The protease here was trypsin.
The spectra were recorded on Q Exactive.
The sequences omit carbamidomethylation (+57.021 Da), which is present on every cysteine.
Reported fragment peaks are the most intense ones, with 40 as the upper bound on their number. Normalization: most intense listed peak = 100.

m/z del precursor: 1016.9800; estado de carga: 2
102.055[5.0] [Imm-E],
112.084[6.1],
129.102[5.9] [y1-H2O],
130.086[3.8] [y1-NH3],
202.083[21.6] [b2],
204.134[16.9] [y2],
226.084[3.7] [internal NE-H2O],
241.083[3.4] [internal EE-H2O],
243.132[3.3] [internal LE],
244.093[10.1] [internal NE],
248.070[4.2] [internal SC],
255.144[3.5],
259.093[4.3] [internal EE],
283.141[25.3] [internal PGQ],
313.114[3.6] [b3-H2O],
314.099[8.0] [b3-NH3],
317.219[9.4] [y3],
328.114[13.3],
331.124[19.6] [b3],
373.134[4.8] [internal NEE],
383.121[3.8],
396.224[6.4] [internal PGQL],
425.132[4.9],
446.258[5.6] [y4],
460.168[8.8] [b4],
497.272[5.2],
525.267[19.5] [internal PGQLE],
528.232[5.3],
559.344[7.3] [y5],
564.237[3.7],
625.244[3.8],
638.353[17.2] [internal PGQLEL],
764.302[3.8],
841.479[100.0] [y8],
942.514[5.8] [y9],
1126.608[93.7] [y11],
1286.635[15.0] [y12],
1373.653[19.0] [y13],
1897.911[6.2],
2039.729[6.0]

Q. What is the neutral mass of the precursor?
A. 2031.945 Da, i.e. (m/z − 1.00728) × 2.

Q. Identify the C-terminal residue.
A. K, that is, lysine.

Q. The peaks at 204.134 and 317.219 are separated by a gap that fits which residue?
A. The two peaks differ by 113.085; this matches leucine or isoleucine (L/I), residue mass 113.084.

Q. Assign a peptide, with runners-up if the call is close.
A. SNEESLSCPSTPGQLELGK (firm)